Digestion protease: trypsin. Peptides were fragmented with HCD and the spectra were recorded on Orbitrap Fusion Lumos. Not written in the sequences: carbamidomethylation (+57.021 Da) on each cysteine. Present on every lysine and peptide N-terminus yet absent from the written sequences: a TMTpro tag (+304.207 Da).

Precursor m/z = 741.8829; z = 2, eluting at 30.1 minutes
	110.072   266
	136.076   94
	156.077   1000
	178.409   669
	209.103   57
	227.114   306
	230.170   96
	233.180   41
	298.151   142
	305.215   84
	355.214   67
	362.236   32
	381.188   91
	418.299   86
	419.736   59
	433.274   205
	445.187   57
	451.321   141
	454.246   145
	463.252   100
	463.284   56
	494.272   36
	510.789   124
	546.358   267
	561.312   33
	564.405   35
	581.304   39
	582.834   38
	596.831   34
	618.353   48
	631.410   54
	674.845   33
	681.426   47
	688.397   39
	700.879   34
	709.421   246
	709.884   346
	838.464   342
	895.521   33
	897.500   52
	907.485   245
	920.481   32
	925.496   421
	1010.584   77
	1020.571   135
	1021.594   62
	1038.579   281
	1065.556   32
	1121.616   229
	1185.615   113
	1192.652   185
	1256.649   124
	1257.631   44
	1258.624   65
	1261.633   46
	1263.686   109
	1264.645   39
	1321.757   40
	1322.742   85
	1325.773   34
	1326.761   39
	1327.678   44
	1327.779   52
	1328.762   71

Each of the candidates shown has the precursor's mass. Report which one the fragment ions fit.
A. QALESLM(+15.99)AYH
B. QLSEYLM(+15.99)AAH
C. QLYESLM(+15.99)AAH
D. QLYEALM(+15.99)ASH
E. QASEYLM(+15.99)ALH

Choose C, QLYESLM(+15.99)AAH.

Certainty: 0.99
Identified fragments:
156.077 y(1)
227.114 y(2)
298.151 y(3)
445.187 y(4)
433.274 b(1)
546.358 b(2)
709.421 b(3)
838.464 b(4)
925.496 b(5)
1038.579 b(6)
1185.615 b(7)
1256.649 b(8)
1327.678 b(9)
209.103 y(2)-18
381.188 y(4)-64
494.272 y(5)-64
581.304 y(6)-64
907.485 b(5)-18
1020.571 b(6)-18
1121.616 b(7)-64
1192.652 b(8)-64
1263.686 b(9)-64
681.426 a(3)
897.500 a(5)
1010.584 a(6)
709.884 prec-64^2
110.072 immonium H
136.076 immonium Y
305.215 intact tag